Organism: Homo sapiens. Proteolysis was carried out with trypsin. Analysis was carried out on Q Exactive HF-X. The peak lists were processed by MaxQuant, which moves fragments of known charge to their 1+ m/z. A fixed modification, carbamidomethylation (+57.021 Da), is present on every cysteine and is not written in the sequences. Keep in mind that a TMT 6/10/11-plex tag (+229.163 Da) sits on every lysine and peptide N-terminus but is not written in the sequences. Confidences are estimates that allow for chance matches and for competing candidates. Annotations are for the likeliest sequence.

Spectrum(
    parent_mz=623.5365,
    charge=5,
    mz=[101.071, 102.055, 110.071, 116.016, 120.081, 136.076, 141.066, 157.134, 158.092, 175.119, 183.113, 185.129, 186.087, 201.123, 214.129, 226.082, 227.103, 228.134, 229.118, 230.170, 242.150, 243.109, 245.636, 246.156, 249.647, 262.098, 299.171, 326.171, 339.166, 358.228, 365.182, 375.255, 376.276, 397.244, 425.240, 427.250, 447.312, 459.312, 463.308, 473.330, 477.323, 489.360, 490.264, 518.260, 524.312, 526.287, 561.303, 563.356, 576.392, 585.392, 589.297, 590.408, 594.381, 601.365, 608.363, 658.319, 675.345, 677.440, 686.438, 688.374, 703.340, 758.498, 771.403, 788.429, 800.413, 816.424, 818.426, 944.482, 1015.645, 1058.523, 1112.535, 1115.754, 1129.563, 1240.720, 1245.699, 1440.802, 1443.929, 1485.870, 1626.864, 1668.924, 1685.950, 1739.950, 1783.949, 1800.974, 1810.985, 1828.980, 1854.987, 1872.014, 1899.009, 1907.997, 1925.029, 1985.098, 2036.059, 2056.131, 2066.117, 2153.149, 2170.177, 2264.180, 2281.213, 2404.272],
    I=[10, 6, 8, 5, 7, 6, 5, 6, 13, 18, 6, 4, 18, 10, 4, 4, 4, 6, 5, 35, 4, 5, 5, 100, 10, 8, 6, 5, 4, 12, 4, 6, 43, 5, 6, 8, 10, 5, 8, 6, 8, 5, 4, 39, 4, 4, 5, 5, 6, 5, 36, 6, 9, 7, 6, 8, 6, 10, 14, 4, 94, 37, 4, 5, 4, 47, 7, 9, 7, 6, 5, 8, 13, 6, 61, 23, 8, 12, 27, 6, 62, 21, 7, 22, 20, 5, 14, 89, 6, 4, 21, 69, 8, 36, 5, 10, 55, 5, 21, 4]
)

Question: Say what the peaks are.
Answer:
m/z 101.071: immonium Q
m/z 102.055: immonium E
m/z 157.134: int AI-CO
m/z 158.092: y1-NH3
m/z 175.119: y1
m/z 185.129: int AI
m/z 186.087: int AN
m/z 214.129: int RG
m/z 228.134: int NL
m/z 230.170: cleaved tag
m/z 242.150: int LQ
m/z 243.109: int QN
m/z 246.156: y2
m/z 299.171: int ANL
m/z 358.228: b1
m/z 490.264: a2
m/z 518.260: b2
m/z 561.303: a3
m/z 589.297: b3
m/z 601.365: y9(2+)
m/z 675.345: a4
m/z 703.340: b4
m/z 788.429: a5
m/z 816.424: b5
m/z 944.482: b6
m/z 1015.645: y7
m/z 1058.523: b7
m/z 1112.535: b8-NH3
m/z 1129.563: b8
m/z 1485.870: y11
m/z 1668.924: y13-NH3
m/z 1685.950: y13
m/z 1783.949: y14-NH3
m/z 1800.974: y14
m/z 1854.987: y15-NH3
m/z 1872.014: y15
m/z 1985.098: y16
m/z 2056.131: y17
m/z 2153.149: y18-NH3
m/z 2170.177: y18
m/z 2281.213: y19-NH3

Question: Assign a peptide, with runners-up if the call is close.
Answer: QCANLQNAIADAEQRGELALKDAR
Probability correct: 0.99

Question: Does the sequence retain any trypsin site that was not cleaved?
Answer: 2 left uncut: after R15 and K21.

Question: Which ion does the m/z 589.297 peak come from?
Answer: The peak at m/z 589.297 belongs to b3, i.e. the first 3 residues (QCA), charge 1+.

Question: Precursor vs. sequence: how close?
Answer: Since the calculated m/z is 623.5363, the error works out to +0.3 ppm.

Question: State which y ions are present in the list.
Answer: y1, y2, y7, y9, y11, y13, y14, y15, y16, y17 and y18.